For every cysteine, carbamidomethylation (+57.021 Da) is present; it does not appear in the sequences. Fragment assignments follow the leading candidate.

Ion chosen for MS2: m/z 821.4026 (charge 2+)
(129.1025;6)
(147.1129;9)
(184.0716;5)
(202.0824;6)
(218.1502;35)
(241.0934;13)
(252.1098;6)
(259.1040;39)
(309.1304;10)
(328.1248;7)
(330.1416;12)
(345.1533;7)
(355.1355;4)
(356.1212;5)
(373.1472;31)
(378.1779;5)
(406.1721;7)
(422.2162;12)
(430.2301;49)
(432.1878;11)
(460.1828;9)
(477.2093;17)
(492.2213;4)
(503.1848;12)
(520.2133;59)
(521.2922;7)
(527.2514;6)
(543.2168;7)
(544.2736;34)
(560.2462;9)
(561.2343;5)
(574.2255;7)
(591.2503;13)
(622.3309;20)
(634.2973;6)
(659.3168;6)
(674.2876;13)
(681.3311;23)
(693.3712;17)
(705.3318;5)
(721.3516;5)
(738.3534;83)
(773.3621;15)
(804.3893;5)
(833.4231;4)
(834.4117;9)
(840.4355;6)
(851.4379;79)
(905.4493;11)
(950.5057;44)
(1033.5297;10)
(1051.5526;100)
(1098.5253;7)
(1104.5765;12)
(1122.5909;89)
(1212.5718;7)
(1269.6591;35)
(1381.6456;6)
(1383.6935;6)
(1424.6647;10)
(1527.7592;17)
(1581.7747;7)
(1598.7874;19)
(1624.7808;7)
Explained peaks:
mz,ion
147.1129,y1
218.1502,y2
430.2301,y4
544.2736,y5
681.3311,y6
738.3534,y7
851.4379,y8
950.5057,y9
1051.5526,y10
1122.5909,y11
1269.6591,y12
1383.6935,y13
1527.7592,y15
202.0824,b2
259.1040,b3
373.1472,b4
520.2133,b5
591.2503,b6
1098.5253,b11
1212.5718,b12
1424.6647,b14
129.1025,y1-H2O
527.2514,y5-NH3
833.4231,y8-H2O
834.4117,y8-NH3
1104.5765,y11-H2O
184.0716,b2-H2O
241.0934,b3-H2O
355.1355,b4-H2O
356.1212,b4-NH3
503.1848,b5-NH3
574.2255,b6-NH3
674.2876,b7-H2O
773.3621,b8-H2O
345.1533,a4
492.2213,a5
252.1098,HN internal
309.1304,GHN internal
406.1721,SGNF internal
422.2162,IGHN internal
Best hit: [+43.0058]-ASGNFATVIGHNPDAK, 0.80
Measured neutral mass: 1640.791 Da

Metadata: The study covers Spodoptera frugiperda and Trichoplusia ni. Conditions of this sample: strain: High Five; material: cells; extract: tryptic peptides, high pH reversed-phase prefractionated; method: MaxQuant Andromeda peak list, HCD FTMS. Proteins were subjected to digestion with trypsin. Fragment m/z values are singly charged equivalents where a charge could be assigned, and as recorded otherwise.